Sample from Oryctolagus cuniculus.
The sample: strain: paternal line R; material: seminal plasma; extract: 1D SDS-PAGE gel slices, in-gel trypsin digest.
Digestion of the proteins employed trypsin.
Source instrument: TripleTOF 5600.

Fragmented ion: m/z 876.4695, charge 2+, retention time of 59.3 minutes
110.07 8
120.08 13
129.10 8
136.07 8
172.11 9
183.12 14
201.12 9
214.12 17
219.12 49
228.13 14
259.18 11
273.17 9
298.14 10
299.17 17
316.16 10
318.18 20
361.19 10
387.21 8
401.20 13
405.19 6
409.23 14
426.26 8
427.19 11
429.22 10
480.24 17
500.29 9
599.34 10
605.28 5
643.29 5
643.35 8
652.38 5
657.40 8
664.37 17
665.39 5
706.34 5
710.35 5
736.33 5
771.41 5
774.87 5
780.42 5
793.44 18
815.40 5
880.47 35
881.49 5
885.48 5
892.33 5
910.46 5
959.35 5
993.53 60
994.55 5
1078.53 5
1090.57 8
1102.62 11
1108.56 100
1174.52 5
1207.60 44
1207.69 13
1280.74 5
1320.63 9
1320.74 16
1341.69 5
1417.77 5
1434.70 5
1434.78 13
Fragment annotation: 409.23 y(3) +FSR | 664.37 y(6) +LAA | 793.44 y(7) +E | 880.47 y(8) +S | 993.53 y(9) +L | 1108.56 y(10) +D | 1320.74 y(12) +LV | 1434.78 y(13) +N | 219.12 b(2) +AF | 318.18 b(3) +V | 1090.57 y(10)-H2O | 1417.77 y(13)-NH3 | 361.19 FVN internal | 120.08 imm. F
Best candidate: AFVNLVDLSELAAFSR
P(correct): 0.99
Molecular formula: C80H126N20O24
Calculated mass: 1750.9254 Da
Mass error: -0.5 ppm
Intensity explained: 46%
Source protein: Phospholipase B1, membrane-associated (PLB1, Q05017)
Protein positions: 210-225
Organism: Oryctolagus cuniculus
Stretches of unproven order: A1-F2, L5-V6, L11-A13, F14-R16